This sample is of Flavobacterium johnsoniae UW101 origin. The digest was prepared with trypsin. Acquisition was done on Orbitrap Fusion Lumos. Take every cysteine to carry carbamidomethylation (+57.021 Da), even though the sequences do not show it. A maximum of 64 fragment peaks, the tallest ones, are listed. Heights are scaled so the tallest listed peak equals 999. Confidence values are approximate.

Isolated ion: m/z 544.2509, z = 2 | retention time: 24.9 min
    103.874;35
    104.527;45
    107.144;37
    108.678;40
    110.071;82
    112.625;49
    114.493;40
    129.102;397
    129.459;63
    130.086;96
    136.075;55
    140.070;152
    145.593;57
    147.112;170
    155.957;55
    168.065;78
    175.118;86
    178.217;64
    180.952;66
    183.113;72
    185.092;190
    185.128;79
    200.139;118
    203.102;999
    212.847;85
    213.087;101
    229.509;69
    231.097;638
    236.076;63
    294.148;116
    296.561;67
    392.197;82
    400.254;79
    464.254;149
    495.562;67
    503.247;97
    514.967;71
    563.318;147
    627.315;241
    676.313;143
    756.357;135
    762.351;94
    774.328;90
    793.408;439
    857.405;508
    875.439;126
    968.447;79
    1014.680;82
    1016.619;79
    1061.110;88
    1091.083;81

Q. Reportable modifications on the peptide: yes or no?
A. Yes, it bears oxidation on M8.

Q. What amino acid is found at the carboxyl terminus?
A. Lysine, K.

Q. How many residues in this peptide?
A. Number of residues: 9.

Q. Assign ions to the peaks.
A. y1 +K 147.112 | y2 +M(+15.99) 294.148 | y4 +GL 464.254 | y5 +Y 627.315 | y6 +E 756.357 | y7 +T 857.405 | b2 +TE 231.097 | y1-H2O 129.102 | y1-NH3 130.086 | y4-CH4SO 400.254 | y5-CH4SO 563.318 | y7-CH4SO 793.408 | b2-H2O 213.087 | a2 203.102 | imm Y 136.075

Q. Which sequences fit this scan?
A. TETEYGLM(+15.99)K - 99%